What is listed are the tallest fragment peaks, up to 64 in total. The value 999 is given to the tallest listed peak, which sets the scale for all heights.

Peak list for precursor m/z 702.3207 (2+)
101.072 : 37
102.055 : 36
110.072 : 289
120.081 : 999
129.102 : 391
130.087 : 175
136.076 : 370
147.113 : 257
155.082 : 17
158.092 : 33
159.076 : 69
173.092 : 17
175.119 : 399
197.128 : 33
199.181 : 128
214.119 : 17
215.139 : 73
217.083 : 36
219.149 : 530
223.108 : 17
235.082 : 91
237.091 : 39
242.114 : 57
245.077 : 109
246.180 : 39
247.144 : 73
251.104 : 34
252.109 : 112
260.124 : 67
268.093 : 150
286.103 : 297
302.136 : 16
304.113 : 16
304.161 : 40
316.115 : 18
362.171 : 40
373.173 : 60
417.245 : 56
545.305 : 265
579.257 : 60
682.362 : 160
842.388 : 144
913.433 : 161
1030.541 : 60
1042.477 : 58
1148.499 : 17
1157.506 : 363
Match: FVDEAC[+57.0215]HQIER
Posterior probability: 99%
Mods: carbamidomethylation on C6; Theoretical neutral mass: 1402.6299 Da; Intensity explained: 60%; Bonds covered: 9 of 10; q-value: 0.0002
Peak labels:
ion	m/z
imm(Q)	101.072
imm(E)	102.055
imm(H)	110.072
imm(F)	120.081
y1-NH3	158.092
y1	175.119
int DE-CO	217.083
a2	219.149
int DE	245.077
b2	247.144
y2	304.161
int DEA	316.115
b3	362.171
y3	417.245
y4	545.305
y9++	579.257
y5	682.362
y6	842.388
y7	913.433
y8	1042.477
y9	1157.506

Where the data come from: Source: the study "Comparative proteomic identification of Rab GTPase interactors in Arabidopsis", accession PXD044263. Sample source (organism): Arabidopsis thaliana. The sample: strain: Col-0; material: roots; treatment: naphthyl acetic acid; dose: 5 µM; time: 3 days after treatment (17 days growth); medium: 0.3x Murashige and Skoog, 1% sucrose, liquid; extract: anti-GFP co-immunoprecipitation of crosslinked microsomes. Digestion enzyme: trypsin. MS/MS acquired on Q Exactive.